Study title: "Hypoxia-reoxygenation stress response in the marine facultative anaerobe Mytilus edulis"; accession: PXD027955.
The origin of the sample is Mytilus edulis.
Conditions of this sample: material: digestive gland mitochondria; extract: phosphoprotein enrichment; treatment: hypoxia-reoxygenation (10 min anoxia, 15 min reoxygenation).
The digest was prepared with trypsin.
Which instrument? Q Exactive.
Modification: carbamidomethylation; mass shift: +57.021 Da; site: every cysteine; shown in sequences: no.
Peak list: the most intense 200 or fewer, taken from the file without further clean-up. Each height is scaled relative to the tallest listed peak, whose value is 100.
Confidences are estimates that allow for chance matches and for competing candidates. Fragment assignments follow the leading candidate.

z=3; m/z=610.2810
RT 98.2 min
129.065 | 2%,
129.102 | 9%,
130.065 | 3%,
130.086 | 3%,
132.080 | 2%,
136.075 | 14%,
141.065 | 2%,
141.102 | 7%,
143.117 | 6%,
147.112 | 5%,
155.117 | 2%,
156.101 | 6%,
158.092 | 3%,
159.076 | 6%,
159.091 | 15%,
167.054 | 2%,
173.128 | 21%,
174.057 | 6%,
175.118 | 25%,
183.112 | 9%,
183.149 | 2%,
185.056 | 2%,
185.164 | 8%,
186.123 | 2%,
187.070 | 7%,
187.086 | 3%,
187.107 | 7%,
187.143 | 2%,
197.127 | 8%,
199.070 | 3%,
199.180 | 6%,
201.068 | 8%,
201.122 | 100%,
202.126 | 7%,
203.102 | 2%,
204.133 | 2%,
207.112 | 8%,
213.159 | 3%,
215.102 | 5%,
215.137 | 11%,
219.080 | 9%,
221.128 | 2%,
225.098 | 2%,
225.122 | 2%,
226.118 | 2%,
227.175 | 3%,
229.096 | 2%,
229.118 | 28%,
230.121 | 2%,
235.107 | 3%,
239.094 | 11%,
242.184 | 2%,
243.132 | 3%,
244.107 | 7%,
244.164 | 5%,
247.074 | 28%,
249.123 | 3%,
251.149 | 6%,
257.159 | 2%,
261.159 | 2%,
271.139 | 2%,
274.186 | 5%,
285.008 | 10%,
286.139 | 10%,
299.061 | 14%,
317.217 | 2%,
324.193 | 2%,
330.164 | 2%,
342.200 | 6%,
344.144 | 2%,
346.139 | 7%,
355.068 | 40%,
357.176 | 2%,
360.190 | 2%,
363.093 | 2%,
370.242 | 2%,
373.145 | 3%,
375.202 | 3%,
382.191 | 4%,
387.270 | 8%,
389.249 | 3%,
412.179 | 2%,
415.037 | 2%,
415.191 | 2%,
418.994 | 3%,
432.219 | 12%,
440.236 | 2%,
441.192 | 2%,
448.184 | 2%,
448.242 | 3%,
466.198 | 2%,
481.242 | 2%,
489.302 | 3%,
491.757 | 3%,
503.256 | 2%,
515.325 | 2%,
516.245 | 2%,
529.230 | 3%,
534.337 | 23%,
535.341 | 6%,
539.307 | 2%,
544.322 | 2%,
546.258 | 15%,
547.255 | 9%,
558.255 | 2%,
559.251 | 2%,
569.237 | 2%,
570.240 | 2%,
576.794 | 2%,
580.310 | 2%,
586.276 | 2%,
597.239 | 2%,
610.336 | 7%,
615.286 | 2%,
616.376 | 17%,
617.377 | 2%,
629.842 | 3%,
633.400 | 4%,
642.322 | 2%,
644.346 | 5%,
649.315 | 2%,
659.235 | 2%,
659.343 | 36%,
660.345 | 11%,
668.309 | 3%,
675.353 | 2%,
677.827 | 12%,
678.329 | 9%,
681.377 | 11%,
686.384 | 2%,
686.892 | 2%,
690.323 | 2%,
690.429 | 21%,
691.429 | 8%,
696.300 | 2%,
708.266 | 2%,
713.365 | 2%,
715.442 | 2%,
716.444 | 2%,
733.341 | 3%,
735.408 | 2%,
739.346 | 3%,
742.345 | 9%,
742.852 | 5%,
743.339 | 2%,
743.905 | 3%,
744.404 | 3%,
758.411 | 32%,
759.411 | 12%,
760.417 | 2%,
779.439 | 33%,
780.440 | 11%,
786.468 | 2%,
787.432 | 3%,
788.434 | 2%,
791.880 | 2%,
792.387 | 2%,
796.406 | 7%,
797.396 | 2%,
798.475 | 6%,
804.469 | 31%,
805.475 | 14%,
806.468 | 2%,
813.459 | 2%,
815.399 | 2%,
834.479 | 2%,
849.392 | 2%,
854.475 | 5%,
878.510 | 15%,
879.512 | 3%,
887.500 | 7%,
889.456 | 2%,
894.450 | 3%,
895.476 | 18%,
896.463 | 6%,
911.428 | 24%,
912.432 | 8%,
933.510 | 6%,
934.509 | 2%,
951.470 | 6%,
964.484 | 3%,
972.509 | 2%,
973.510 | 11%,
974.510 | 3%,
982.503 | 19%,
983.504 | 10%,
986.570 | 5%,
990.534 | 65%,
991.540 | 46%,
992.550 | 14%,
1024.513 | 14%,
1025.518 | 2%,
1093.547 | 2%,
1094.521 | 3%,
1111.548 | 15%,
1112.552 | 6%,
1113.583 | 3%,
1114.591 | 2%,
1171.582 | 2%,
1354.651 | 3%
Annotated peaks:
y6: 659.34
y7: 758.41
b2: 247.07
y1: 175.12
y9: 982.50
y8: 895.48
y5: 546.26
y10: 1111.55
immonium W: 159.09
y7 13C: 759.41
y4: 432.22
y12++: 677.83
y6 13C: 660.35
internal VEG: 286.14
y9 13C: 983.50
a2: 219.08
y12++ 13C: 678.33
y13++: 742.35
b3: 346.14
y10 13C: 1112.55
y13++ 13C: 742.85
y1-NH3: 158.09
y8++: 448.24
y10-NH3: 1094.52
y13-H2O++: 733.34
y5-NH3: 529.23
y3: 375.20
y9-H2O: 964.48
y9++: 491.76
y12: 1354.65
y14++: 791.88
y14++ 13C: 792.39
y6-NH3: 642.32
y11++: 649.32
y15++: 849.39
y10-H2O: 1093.55
y7 13C2: 760.42
y4-NH3: 415.19
internal DVE: 344.14
Call: MDVEGWESHVLNGAER 0.99
Molecular formula: C77H117N23O27S
Theoretical neutral mass: 1827.8210 Da
Error: +0.1 ppm
Intensity explained: 25%
Bond coverage: 14 of 15
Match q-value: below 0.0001
Protein match: Methyltransferase FkbM domain-containing protein (MEDL_46342, A0A8S3TIX9)
Residues: 304-319
Order not fixed by the main ion series: A14-E15